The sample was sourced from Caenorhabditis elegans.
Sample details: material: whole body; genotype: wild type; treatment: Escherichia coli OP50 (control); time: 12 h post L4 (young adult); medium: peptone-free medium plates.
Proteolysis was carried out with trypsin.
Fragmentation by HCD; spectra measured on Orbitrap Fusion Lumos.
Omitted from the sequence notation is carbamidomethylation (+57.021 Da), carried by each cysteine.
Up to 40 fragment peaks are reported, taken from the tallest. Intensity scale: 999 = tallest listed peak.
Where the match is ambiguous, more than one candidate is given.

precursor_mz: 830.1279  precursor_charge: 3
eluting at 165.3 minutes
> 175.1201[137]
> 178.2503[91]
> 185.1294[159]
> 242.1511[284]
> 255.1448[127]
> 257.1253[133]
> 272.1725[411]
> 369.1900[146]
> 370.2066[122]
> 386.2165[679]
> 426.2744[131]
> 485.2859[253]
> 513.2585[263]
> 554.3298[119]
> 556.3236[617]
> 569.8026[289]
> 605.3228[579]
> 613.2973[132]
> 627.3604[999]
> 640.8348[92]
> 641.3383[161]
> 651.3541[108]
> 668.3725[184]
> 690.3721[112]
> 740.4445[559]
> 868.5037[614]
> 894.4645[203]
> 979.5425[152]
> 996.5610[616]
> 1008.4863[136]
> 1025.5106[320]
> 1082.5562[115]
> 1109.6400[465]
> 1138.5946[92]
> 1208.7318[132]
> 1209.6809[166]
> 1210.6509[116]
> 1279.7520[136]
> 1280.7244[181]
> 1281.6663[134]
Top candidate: ALIQQNPEMLAAVLQQLAAVNPR
ID confidence: 0.99
Also possible: none
Share of listed intensity explained: 74%
Cleavages seen: 18 of 22
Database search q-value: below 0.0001
Protein's organism: Caenorhabditis elegans
Precursor neutral mass: 2487.362 Da
Stretches of unproven order: A1-L2, I3-Q4, P7-E8, A12-V13
Fragment ions: 627.3604: y(6) | 386.2165: y(3) | 556.3236: y(5) | 996.5610: y(9) | 868.5037: y(8) | 740.4445: y(7) | 1109.6400: y(10) | 272.1725: y(2) | 1025.5106: b(9) | 242.1511: internal IQ | 485.2859: y(4) | 894.4645: b(8) | 668.3725: b(6) | 185.1294: b(2) | 979.5425: y(9)-NH3 | 369.1900: y(3)-NH3 | 175.1201: y(1) | 1279.7520: y(12) | 1008.4863: b(9)-NH3 | 257.1253: internal QQ | 426.2744: b(4) | 255.1448: y(2)-NH3 | 554.3298: b(5) | 651.3541: b(6)-NH3 | 1138.5946: b(10)